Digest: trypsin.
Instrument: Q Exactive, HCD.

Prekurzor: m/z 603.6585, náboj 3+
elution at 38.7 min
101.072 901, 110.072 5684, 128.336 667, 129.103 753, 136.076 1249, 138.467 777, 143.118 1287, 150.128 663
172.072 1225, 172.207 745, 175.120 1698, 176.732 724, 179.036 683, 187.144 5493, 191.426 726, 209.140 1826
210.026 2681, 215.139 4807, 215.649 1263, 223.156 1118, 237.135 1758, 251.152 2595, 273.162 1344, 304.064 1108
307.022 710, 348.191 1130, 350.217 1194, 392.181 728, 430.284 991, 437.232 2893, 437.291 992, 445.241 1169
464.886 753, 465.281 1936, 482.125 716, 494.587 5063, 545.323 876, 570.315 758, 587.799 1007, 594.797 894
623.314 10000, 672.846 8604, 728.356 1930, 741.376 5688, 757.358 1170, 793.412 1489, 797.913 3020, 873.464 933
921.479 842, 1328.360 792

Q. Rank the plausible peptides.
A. TLLHVAVSDVNDDVRR
Confidence: 99%
Competing matches: none close

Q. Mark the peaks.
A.
| m/z | ion |
|---|---|
| 110.07 | immonium H |
| 175.12 | y1 |
| 187.14 | a2 |
| 209.14 | internal HV-CO |
| 215.14 | b2 |
| 215.65 | y3++ |
| 223.16 | internal LH-CO |
| 237.14 | internal HV |
| 251.15 | internal LH |
| 273.16 | y4++ |
| 350.22 | internal LHV |
| 430.28 | y3 |
| 437.23 | y7++ |
| 465.28 | b4 |
| 494.59 | y13+++ |
| 545.32 | y4 |
| 587.80 | y10++ |
| 623.31 | y11++ |
| 672.85 | y12++ |
| 741.38 | y13++ |
| 757.36 | y6-NH3 |
| 797.91 | y14++ |
| 873.46 | y7 |